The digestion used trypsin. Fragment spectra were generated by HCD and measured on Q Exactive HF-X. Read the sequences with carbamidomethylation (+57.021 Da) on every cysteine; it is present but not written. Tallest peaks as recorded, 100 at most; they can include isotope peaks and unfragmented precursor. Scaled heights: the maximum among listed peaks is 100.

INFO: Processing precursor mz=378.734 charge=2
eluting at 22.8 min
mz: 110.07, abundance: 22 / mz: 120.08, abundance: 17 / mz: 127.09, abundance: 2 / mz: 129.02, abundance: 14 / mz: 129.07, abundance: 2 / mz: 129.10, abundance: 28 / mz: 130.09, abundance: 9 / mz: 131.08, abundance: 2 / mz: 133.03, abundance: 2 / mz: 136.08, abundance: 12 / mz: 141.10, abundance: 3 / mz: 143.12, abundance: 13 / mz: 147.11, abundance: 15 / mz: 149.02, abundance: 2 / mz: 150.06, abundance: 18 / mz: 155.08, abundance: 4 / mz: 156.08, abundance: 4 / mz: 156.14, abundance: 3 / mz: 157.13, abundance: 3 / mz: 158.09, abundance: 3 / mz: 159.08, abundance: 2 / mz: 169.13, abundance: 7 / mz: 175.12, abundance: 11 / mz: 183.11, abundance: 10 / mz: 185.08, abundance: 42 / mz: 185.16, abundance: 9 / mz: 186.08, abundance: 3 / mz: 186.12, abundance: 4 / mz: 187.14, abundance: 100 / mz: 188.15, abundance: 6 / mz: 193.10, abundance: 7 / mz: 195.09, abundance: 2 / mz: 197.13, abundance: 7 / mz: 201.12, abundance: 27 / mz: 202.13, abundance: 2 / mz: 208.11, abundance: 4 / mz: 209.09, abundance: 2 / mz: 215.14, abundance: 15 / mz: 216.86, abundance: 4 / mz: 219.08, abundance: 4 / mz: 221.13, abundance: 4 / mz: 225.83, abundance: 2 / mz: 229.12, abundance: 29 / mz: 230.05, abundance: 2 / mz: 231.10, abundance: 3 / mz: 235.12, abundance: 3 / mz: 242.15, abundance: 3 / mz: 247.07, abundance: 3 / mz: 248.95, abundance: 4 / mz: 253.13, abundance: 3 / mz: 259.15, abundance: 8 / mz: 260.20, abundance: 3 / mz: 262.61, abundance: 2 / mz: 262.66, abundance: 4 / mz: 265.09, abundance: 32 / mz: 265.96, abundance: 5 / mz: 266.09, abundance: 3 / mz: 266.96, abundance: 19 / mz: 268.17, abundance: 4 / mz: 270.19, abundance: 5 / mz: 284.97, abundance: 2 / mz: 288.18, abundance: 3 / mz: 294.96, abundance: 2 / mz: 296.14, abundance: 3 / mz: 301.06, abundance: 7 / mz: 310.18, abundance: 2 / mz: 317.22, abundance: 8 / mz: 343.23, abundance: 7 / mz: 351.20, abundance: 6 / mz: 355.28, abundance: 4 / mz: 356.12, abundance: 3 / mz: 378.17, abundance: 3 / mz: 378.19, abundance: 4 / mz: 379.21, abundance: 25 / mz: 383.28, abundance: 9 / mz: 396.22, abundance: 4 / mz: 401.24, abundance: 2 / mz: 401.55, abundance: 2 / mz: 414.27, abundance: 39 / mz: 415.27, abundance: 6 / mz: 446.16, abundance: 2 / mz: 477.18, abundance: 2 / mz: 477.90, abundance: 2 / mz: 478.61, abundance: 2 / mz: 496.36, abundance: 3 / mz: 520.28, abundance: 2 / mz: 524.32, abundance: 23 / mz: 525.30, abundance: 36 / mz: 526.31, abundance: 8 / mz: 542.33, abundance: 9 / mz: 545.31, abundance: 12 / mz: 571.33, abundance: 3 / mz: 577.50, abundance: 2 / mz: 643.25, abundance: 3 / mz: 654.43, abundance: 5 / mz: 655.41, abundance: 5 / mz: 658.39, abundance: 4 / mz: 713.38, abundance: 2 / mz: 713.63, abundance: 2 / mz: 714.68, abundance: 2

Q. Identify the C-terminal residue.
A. Lysine [K].

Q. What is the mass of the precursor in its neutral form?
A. The calculation (m/z − 1.00728) × 2 returns 755.453 Da.

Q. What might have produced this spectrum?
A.
#1 TLQPGLK, very strong

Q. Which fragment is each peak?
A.
y1-H2O 129.10
y1-NH3 130.09
y1 147.11
a2 187.14
a2 13C 188.15
b2-H2O 197.13
b2 215.14
y2 260.20
int. PGL 268.17
y3 317.22
int. LQPG 396.22
y4 414.27
y4 13C 415.27
y5-NH3 525.30
y5-NH3 13C 526.31
y5 542.33
y6 655.41

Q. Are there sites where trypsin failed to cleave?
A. No, none.